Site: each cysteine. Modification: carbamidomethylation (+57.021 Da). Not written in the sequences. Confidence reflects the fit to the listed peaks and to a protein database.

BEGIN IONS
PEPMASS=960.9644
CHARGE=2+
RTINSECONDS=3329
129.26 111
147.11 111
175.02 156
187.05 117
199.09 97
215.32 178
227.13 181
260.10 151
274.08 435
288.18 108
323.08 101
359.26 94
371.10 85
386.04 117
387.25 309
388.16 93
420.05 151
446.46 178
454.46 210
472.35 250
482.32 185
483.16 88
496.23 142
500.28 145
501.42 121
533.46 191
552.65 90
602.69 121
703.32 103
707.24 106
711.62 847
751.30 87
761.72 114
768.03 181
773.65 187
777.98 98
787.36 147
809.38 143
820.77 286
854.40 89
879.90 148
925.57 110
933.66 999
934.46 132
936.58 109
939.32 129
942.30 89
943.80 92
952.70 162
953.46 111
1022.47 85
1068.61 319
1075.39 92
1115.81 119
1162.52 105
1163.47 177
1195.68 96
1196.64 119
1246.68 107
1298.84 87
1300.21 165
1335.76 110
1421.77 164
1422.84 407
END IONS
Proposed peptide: LTGDLPEGADQQYSADLK
Match confidence: 0.99
Modifications: none
Monoisotopic mass: 1919.9113 Da
Intensity explained: 28%
Bond coverage: 6 of 17
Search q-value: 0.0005
Peak labels:
* 446.46 = y4
* 533.46 = y5
* 1195.68 = y11
* 1421.77 = y13
* 711.62 = y13(2+)
* 768.03 = y14(2+)
* 215.32 = b2
* 387.25 = b4
* 500.28 = b5
* 129.26 = y1-H2O
* 482.32 = b5-H2O
* 359.26 = a4
* 472.35 = a5
* 388.16 = b4 13C

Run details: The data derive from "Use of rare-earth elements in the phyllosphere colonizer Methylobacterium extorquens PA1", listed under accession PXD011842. Sample origin: Methylorubrum extorquens PA1. Conditions of this sample: strain: PA1; material: bacterial cells. Protein digestion was performed with trypsin. MS instrument: Orbitrap Fusion | fragmentation: HCD. Low-resolution MS/MS; allow 0.5 m/z on fragment masses.